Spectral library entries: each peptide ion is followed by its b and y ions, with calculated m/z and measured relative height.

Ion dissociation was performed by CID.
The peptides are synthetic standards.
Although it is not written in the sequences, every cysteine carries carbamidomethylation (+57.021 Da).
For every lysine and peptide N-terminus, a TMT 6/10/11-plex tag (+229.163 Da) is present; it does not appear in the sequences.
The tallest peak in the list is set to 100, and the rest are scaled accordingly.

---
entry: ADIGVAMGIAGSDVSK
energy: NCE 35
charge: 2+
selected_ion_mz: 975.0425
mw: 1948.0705
mz: [301.207, 376.276, 416.234, 463.308, 529.318, 562.376, 586.340, 677.403, 685.408, 756.445, 764.435, 821.457, 824.943, 887.486, 892.494, 944.507, 1005.578, 1057.591, 1062.599, 1128.628, 1185.650, 1193.640, 1264.677, 1272.682, 1363.745, 1387.709, 1420.767, 1486.777, 1533.851, 1573.809, 1648.878]
intensity: [7, 19, 97, 31, 28, 81, 67, 15, 78, 89, 17, 74, 1, 62, 100, 61, 18, 64, 90, 47, 10, 60, 87, 7, 14, 59, 50, 14, 43, 8, 11]
ann: ["b1", "y1", "b2", "y2", "b3", "y3", "b4", "y4", "b5", "b6", "y5", "y6", "y15++", "b7", "y7", "b8", "y8", "b9", "y9", "b10", "b11", "y10", "y11", "b12", "y12", "b13", "y13", "b14", "y14", "b15", "y15"]

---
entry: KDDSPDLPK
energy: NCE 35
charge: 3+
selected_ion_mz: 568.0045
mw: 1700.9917
mz: [237.168, 294.218, 351.731, 376.276, 399.750, 409.245, 443.266, 452.761, 473.328, 501.287, 558.293, 586.413, 587.428, 615.343, 663.869, 701.440, 702.455, 798.492, 817.482, 885.524, 904.514, 1000.551, 1001.567, 1116.594, 1229.678]
intensity: [1, 2, 25, 21, 3, 100, 2, 19, 36, 2, 41, 28, 12, 20, 5, 5, 3, 9, 3, 23, 2, 4, 2, 2, 2]
ann: ["y2++", "b1++", "b2++", "y1", "y5++", "b3++", "y6++", "b4++", "y2", "b5++", "y8++", "y3", "b1", "b7++", "b8++", "y4", "b2", "y5", "b3", "y6", "b4", "y7", "b5", "b6", "b7"]

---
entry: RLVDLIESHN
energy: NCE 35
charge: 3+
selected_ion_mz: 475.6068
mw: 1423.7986
mz: [179.079, 270.120, 299.716, 300.143, 357.152, 386.271, 414.198, 463.733, 486.194, 520.275, 534.834, 578.350, 598.424, 599.278, 646.880, 712.362, 713.451, 826.535, 827.389, 1155.693]
intensity: [1, 3, 1, 1, 98, 4, 10, 27, 3, 5, 91, 100, 4, 6, 30, 17, 7, 1, 1, 2]
ann: ["y3++", "y2", "b3++", "y5++", "y3", "b1", "y7++", "y8++", "y4", "y9++", "b7++", "b8++", "b3", "y5", "b9++", "y6", "b4", "b5", "y7", "b8"]

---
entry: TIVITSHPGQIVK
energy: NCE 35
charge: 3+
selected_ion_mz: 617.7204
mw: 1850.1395
mz: [238.176, 331.218, 358.747, 376.276, 435.784, 444.302, 475.344, 491.300, 504.314, 539.827, 543.370, 547.830, 568.337, 588.428, 598.353, 632.367, 654.896, 656.454, 688.909, 704.430, 716.487, 738.443, 757.502, 760.972, 773.508, 844.534, 870.561, 981.593, 1078.646, 1195.700]
intensity: [2, 5, 5, 65, 96, 4, 87, 35, 10, 5, 11, 11, 28, 40, 7, 44, 7, 12, 53, 5, 22, 14, 18, 6, 26, 37, 100, 45, 2, 1]
ann: ["y2++", "b1", "y4++", "y1", "y6++", "b2", "y2", "b7++", "y7++", "b8++", "b3", "y8++", "b9++", "y3", "y9++", "b10++", "y10++", "b4", "b11++", "y11++", "y4", "b12++", "b5", "y12++", "y5", "b6", "y6", "b7", "b8", "y9"]

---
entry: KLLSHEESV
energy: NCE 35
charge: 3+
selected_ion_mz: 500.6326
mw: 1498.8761
mz: [205.118, 334.161, 350.760, 407.302, 450.818, 457.235, 463.203, 519.347, 583.869, 600.262, 648.390, 691.906, 700.512]
intensity: [15, 3, 3, 12, 26, 12, 6, 62, 50, 3, 100, 18, 6]
ann: ["y2", "y3", "b2++", "b3++", "b4++", "y8++", "y4", "b5++", "b6++", "y5", "b7++", "b8++", "b2"]

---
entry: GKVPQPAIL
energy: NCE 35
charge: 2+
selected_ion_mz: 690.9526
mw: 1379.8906
mz: [413.276, 484.818, 533.345, 568.863, 625.405, 638.387, 644.450, 743.518, 840.571, 968.629]
intensity: [8, 36, 4, 86, 100, 6, 4, 20, 2, 15]
ann: ["y4", "b5++", "b6++", "b7++", "b8++", "y6", "b2", "b3", "b4", "b5"]

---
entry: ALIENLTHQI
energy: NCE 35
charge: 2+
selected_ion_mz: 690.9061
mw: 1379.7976
mz: [260.160, 301.207, 397.219, 414.291, 484.264, 498.267, 527.375, 561.329, 611.351, 625.359, 656.418, 725.394, 770.461, 854.437, 883.545, 967.521, 984.593, 1121.652]
intensity: [2, 2, 7, 2, 2, 3, 4, 20, 6, 100, 7, 2, 6, 1, 12, 5, 29, 6]
ann: ["y2", "b1", "y3", "b2", "y8++", "y4", "b3", "b8++", "y5", "b9++", "b4", "y6", "b5", "y7", "b6", "y8", "b7", "b8"]

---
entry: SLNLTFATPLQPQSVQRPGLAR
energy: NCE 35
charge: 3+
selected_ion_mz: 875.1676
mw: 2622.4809
mz: [317.202, 335.211, 399.241, 416.262, 430.286, 492.291, 513.314, 544.329, 604.847, 657.413, 668.876, 669.415, 725.418, 758.461, 773.944, 797.474, 824.468, 859.987, 896.542, 905.529, 933.521, 976.567, 984.045, 1040.587, 1056.094, 1077.614, 1097.608, 1133.131, 1154.150, 1174.667, 1189.673, 1208.686, 1225.192, 1287.751, 1415.810, 1449.828, 1512.862, 1546.881, 1967.082]
intensity: [16, 4, 2, 3, 19, 5, 43, 45, 40, 43, 9, 13, 4, 56, 64, 4, 36, 100, 2, 33, 55, 43, 81, 48, 29, 68, 57, 7, 45, 5, 15, 17, 87, 7, 17, 4, 1, 3, 2]
ann: ["b1", "y6++", "y7++", "y4", "b2", "y9++", "y5", "b3", "y11++", "b4", "y12++", "y6", "y13++", "b5", "y14++", "y7", "y15++", "y16++", "y8", "b6", "y17++", "b7", "y18++", "y19++", "b17++", "b8", "y20++", "b19++", "y21++", "b9", "b20++", "y11", "b21++", "b10", "b11", "y13", "b12", "y14", "y18"]

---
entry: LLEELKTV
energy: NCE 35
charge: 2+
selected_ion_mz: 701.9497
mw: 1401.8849
mz: [343.254, 456.338, 474.284, 530.826, 576.392, 585.381, 592.886, 643.410, 689.476, 714.424, 818.518, 827.508, 947.561, 1060.645]
intensity: [43, 25, 21, 10, 23, 41, 100, 59, 24, 26, 30, 16, 29, 43]
ann: ["b1", "b2", "y6++", "y7++", "y3", "b3", "b6++", "b7++", "y4", "b4", "y5", "b5", "y6", "y7"]

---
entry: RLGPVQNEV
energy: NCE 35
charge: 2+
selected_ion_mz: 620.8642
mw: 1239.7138
mz: [327.218, 376.753, 386.271, 440.782, 489.230, 497.803, 499.355, 556.377, 562.325, 685.352, 742.373, 752.498, 855.457, 880.557, 994.600]
intensity: [2, 3, 7, 12, 7, 24, 9, 5, 100, 3, 2, 7, 3, 7, 3]
ann: ["b4++", "b5++", "b1", "b6++", "y4", "b7++", "b2", "b3", "b8++", "y6", "y7", "b5", "y8", "b6", "b7"]

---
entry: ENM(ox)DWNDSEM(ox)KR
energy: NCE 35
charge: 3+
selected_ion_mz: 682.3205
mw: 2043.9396
mz: [448.247, 655.822, 735.318, 1150.467]
intensity: [56, 100, 22, 22]
ann: ["y5++", "y8++", "b4", "b7"]